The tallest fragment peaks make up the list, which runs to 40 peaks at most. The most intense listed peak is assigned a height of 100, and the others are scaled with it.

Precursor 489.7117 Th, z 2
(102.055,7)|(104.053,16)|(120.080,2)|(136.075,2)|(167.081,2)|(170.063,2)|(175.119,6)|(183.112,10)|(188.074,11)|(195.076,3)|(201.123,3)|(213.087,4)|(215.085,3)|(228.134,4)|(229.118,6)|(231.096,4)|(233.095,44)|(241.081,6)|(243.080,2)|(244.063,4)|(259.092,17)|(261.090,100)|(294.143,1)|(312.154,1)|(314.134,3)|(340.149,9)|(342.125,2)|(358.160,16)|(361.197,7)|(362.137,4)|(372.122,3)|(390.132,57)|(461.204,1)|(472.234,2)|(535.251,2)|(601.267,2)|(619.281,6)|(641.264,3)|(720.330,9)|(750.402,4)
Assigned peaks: 175.119 (y1), 361.197 (y2), 619.281 (y4), 720.330 (y5), 259.092 (b2), 472.234 (y3-H2O), 601.267 (y4-H2O), 241.081 (b2-H2O), 342.125 (b3-H2O), 102.055 (a1), 231.096 (a2)
Best match: EETEEWR (probable, 95%)
Chemical formula: C41H59N11O17
Precursor mass error: -0.2 ppm
Intensity explained: 18%
Backbone bonds with an ion: 4 of 6
Measured neutral mass: 977.409 Da
Residues whose order the peaks leave open: none

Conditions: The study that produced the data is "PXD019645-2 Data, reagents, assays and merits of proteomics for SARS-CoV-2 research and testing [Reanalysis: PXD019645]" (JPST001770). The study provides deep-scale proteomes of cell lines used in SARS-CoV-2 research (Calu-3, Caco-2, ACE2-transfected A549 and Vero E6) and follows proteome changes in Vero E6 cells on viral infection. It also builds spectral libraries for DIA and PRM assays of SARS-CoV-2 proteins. The proteins were cleaved with trypsin. MS used: Orbitrap Fusion Lumos.